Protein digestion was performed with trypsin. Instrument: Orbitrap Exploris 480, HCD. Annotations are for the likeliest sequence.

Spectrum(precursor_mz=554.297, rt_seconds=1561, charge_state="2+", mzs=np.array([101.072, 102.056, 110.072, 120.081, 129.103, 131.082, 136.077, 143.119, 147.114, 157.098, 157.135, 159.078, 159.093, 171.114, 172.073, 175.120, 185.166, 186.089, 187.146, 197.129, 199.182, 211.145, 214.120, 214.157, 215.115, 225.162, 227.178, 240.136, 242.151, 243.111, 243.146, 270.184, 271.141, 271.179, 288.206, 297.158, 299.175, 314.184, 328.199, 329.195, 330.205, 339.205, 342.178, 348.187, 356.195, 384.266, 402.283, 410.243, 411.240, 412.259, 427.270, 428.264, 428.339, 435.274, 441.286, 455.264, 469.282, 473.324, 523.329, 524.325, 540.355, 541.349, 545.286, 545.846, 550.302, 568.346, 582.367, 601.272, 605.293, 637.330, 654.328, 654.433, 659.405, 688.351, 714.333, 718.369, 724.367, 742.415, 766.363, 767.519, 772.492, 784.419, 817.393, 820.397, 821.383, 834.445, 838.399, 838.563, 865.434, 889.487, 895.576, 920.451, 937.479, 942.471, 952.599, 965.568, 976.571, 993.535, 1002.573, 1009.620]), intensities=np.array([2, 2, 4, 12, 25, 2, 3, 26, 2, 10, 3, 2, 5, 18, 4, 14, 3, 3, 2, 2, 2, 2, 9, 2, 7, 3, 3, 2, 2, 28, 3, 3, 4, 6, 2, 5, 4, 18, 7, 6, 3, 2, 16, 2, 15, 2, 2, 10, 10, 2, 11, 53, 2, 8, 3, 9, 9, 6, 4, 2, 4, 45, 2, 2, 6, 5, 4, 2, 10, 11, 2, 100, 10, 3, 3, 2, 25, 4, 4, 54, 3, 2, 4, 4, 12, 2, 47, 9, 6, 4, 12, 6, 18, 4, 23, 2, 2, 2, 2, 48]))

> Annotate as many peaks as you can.
175.120 y1, 288.206 y2, 435.274 y3, 550.302 y4, 637.330 y5, 724.367 y6, 937.479 y8, 171.114 b2, 270.184 b3, 271.179 y2-NH3, 821.383 y7-NH3, 920.451 y8-NH3, 143.119 a2, 545.286 prec-H2O++, 120.081 F immonium

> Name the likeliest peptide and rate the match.
GLVNSSDFLR, 0.99
Probably mixed in: VGGGAILLPGVR [z=2] - 157.098 b2, 214.120 b3, 271.141 b4, 342.178 b5, 428.264 y4, 455.264 b6, 541.349 y5, 568.346 b7, 654.433 y6, 767.519 y7, 895.576 y9, 952.599 y10, 1009.620 y11